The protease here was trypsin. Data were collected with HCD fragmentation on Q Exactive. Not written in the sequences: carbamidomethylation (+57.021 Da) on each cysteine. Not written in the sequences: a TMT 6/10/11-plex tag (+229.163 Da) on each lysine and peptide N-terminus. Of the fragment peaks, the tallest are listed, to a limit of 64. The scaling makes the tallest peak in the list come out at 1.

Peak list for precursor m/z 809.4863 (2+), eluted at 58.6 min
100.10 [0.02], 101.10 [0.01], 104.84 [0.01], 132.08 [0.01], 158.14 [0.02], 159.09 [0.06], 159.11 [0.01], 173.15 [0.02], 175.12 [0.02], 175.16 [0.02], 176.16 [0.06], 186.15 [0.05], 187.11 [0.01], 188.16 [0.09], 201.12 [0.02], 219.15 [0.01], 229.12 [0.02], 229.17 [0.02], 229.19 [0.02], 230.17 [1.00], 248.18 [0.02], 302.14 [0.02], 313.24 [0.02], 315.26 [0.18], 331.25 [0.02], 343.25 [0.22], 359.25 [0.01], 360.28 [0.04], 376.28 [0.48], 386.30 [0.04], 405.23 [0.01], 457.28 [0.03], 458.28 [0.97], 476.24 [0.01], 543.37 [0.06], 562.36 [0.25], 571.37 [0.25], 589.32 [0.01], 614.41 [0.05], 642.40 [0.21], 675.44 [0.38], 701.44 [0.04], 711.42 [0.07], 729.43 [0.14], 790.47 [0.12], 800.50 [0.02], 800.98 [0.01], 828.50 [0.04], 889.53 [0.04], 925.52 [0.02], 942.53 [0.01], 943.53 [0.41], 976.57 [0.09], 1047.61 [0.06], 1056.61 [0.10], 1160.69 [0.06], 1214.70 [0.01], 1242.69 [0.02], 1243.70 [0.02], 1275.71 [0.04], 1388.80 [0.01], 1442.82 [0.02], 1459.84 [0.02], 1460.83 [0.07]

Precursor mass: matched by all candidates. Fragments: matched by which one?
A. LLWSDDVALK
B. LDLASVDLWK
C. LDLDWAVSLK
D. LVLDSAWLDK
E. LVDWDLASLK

Answer B: LDLASVDLWK.

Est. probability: 99%
Marked peaks: 159.09: imm W; 159.11: SV-CO internal; 187.11: SV internal; 201.12: DL-CO internal; 229.12: DL internal; 230.17: whole tag; 302.14: SVD internal; 315.26: a1; 343.25: b1; 359.25: y1-NH3; 376.28: y1; 458.28: b2; 543.37: a3; 562.36: y2; 571.37: b3; 614.41: a4; 642.40: b4; 675.44: y3; 701.44: a5; 711.42: b5-H2O; 729.43: b5; 790.47: y4; 828.50: b6; 889.53: y5; 925.52: b7-H2O; 943.53: b7; 976.57: y6; 1047.61: y7; 1056.61: b8; 1160.69: y8; 1214.70: a9; 1242.69: b9; 1243.70: b9 iso1; 1275.71: y9